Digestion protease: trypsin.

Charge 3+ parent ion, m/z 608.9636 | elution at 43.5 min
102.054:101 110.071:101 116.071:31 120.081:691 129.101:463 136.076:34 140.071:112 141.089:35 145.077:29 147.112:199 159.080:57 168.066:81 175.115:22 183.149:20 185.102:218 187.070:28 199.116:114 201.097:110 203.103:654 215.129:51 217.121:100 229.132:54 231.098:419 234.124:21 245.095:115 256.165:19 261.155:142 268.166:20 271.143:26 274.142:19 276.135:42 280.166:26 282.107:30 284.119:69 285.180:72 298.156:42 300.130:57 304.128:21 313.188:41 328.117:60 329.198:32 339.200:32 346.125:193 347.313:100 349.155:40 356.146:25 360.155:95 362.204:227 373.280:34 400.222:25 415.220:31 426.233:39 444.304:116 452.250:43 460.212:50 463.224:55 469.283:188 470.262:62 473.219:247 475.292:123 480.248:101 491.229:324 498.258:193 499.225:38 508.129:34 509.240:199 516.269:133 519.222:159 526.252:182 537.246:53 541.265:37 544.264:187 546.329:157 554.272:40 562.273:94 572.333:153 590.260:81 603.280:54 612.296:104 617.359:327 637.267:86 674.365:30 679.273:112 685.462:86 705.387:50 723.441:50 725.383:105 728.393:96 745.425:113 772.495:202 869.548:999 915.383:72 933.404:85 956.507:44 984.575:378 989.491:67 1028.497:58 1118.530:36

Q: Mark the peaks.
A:
m/z 147.112: y1
m/z 261.155: y2
m/z 362.204: y3
m/z 475.292: y4
m/z 546.329: y5
m/z 617.359: y6
m/z 745.425: y7
m/z 603.280: b6
m/z 933.404: b9
m/z 728.393: y7-NH3
m/z 989.491: y9-NH3
m/z 915.383: b9-H2O
m/z 129.101: a2
m/z 256.165: internal AAI
m/z 271.143: internal QAA
m/z 349.155: internal SNF
m/z 360.155: internal PFD
m/z 400.222: internal AITN
m/z 102.054: E immonium
m/z 120.081: F immonium

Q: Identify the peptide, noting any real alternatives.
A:
1. VGSPFDESNFQAAITNK (prob. 99%)

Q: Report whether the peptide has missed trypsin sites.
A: Count: 0.

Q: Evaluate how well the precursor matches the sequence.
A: Theory gives m/z 608.9636; the error is then 0.0 ppm.

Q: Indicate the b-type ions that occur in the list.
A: b6 and b9.